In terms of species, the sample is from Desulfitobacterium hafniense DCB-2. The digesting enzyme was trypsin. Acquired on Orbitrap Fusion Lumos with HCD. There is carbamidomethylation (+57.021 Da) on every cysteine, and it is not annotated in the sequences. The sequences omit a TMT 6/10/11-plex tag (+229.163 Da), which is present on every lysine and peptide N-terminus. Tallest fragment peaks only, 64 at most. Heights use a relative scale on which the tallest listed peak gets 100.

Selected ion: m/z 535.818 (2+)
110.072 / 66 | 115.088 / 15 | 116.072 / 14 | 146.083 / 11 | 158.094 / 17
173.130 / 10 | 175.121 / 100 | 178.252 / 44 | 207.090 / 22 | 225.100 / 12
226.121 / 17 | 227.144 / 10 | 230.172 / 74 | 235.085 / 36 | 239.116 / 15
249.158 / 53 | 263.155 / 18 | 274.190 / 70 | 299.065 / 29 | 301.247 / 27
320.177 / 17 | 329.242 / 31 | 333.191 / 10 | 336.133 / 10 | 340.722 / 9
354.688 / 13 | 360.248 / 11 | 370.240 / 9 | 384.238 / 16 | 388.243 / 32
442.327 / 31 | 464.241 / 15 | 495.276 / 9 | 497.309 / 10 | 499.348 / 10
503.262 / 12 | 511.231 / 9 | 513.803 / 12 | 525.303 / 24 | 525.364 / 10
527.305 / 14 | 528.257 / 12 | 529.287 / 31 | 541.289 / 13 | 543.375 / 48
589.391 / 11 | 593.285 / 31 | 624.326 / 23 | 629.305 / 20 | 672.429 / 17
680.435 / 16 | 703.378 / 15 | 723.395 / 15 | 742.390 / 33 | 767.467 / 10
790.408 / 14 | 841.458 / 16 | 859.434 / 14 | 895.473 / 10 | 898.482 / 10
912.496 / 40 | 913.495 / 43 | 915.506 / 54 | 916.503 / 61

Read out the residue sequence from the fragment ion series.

The precursor at m/z 535.818 with charge 2+ has a neutral mass of 1069.621 Da.

y series from the C-terminal end, starting value H2O + H+ (19.018):
y1 175.121: +156.103 = R
y ion 528.257: +353.136 = a stretch of undetermined residues
y ion 629.305: +101.048 = T
y ion 742.390: +113.085 = L/I
The last y ion falls 328.24 short of MH+, which corresponds to V with the terminal +229.16

b series, reading in from the N-terminus, initial value a proton (1.007):
b1 329.242: +328.235 = V with the terminal +229.16
b2 442.327: +113.085 = L/I
b3 543.375: +101.048 = T
b4 680.435: +137.060 = H
b5 767.467: +87.032 = S
Subtract the last b ion from the whole peptide (MH+, less water): 285.15 = a gap (could be E + R, or V + W, in either order)

Joining the ladders at b 767.467 and y 175.121: 129.05 = E

The peptide matched here is VITHSER; its mass is calculated as 1069.608 Da. The mass differences alone cannot distinguish L from I.

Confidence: 99%
Matched peaks:
  175.121 y1
  230.172 tag ion
  110.072 imm H
  543.375 b3
  742.390 y6
  329.242 b1
  442.327 b2
  301.247 a1
  629.305 y5
  158.094 y1-NH3
  384.238 b5 2+
  680.435 b4
  527.305 prec-NH3 2+
  528.257 y4
  767.467 b5
  525.364 b3-H2O
  340.722 b4 2+
  511.231 y4-NH3